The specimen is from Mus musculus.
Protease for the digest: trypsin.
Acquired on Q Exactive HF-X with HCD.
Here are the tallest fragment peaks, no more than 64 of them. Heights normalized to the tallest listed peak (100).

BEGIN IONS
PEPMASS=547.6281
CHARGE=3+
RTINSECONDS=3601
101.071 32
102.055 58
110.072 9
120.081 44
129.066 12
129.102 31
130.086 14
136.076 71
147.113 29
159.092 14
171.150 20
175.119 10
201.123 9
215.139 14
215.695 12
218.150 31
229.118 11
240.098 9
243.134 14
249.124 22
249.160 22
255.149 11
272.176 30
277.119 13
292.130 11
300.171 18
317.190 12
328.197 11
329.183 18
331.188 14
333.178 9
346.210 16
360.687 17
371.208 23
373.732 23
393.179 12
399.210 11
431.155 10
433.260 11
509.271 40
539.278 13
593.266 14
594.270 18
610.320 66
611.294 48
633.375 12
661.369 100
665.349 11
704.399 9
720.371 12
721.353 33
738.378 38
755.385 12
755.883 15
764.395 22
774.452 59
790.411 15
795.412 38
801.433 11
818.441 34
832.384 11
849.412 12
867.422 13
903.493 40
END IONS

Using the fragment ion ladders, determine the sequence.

With a charge of 3+, the precursor at m/z 547.6281 amounts to 1639.862 Da as a neutral molecule.

For the y series, read from the C-terminus and start from water plus a proton (19.018):
y1 147.113: +128.095 = K
y2 218.150: +71.037 = A
y3 346.210: +128.060 = Q
y4 509.271: +163.061 = Y
y5 610.320: +101.049 = T
y6 738.378: +128.058 = Q
y7 867.422: +129.044 = E
The whole peptide (MH+) lies 773.45 above the last y ion, matching a gap, not read here

b ladder from the N-terminus, baseline proton = 1.007:
b ion 433.260: +432.253 = a gap, not read here
b ion 661.369: +228.109 = a gap that may be D + L/I, or E + V, or M + P (this step gives no order)
b ion 774.452: +113.083 = L/I
b ion 903.493: +129.041 = E

So far the sequence reads <gap 432.253><gap 228.109>LEQTYQAK, with masses in place of the unread parts. Leu and Ile weigh the same, so both are written L.

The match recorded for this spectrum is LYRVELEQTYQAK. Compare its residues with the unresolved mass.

432.253: LYR, 432.249 by calculation
228.109: VE, 228.111 by calculation
The whole peptide comes to 1639.857 Da, against 1639.862 measured.

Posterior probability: 0.99
Peak assignments: b5 (661.369), Y immonium (136.076), y5 (610.320), b6 (774.452), E immonium (102.055), b7 (903.493), y4 (509.271), y6 (738.378), y6-NH3 (721.353), Q immonium (101.071), y1-H2O (129.102), y2 (218.150), y1 (147.113), a2 (249.160), y12 2+ (764.395), y3-NH3 (329.183), y6-H2O 2+ (360.687), y3 (346.210), y12-NH3 2+ (755.883), int(EL-CO) (215.139), int(EL) (243.134), y1-NH3 (130.086), b5 2+ (331.188), y7 (867.422), a5 (633.375), int(QTY) (393.179), y12-H2O 2+ (755.385), y6-H2O (720.371), y7-H2O (849.412), int(YQ) (292.130), y3-H2O (328.197), b3 (433.260), int(VE) (229.118), y2-NH3 (201.123)
Probably mixed in: WLAIPDHSR, 2+, precursor 547.79. Ions: y1 (175.119), b2 (300.171), b3 (371.208), y3 (399.210), y5 (611.294), y7 (795.412)